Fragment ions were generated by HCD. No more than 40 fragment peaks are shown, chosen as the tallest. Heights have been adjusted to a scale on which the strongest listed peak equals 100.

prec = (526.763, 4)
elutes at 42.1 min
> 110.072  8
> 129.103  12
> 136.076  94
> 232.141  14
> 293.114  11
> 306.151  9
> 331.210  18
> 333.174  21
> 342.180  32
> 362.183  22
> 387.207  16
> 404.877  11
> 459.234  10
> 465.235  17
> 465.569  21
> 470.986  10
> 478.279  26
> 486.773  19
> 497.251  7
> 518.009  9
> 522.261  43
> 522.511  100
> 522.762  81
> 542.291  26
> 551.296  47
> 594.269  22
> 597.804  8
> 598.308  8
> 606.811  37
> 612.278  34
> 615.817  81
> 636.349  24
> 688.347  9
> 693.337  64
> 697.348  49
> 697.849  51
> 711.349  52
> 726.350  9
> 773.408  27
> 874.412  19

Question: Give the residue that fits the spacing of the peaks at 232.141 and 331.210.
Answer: Taking the difference yields 99.069, in agreement with valine (V), residue mass 99.068.

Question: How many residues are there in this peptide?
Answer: 18 amino acid residues.

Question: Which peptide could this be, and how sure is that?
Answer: (pyro)-QLHYSVYEEAKHGTFVGR
Assignment confidence: almost certain, 99%
Other contenders: none in contention

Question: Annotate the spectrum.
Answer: p-NH3^4+ at 522.511, Y immonium at 136.076, y11^2+ at 615.817, p-NH3^4+ isotope at 522.762, b6-H2O at 693.337, b6 at 711.349, y12^2+ isotope at 697.849, y12^2+ at 697.348, y10^2+ at 551.296, p-H2O^4+ at 522.261, y11-H2O^2+ at 606.811, b5 at 612.278, y7 at 773.408, y10-H2O^2+ at 542.291, y4 at 478.279, y6 at 636.349, b5-H2O at 594.269, b3 at 362.183, y12^3+ isotope at 465.569, y9^2+ at 486.773, b7 at 874.412, y3 at 331.210, y12^3+ at 465.235, y7^2+ at 387.207, y2 at 232.141, internal-YE at 293.114, y12-H2O^2+ at 688.347, H immonium at 110.072

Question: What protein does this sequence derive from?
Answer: Protocadherin alpha-12 (PCDHA12, Q9UN75), residues 30 to 47.

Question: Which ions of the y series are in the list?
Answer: y2, y3, y4, y6, y7, y9, y10, y11 and y12.

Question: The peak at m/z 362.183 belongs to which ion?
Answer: Identity of m/z 362.183: b3 - the first 3 residues (QLH), charge 1+.

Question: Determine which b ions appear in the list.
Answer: b3, b5, b6 and b7.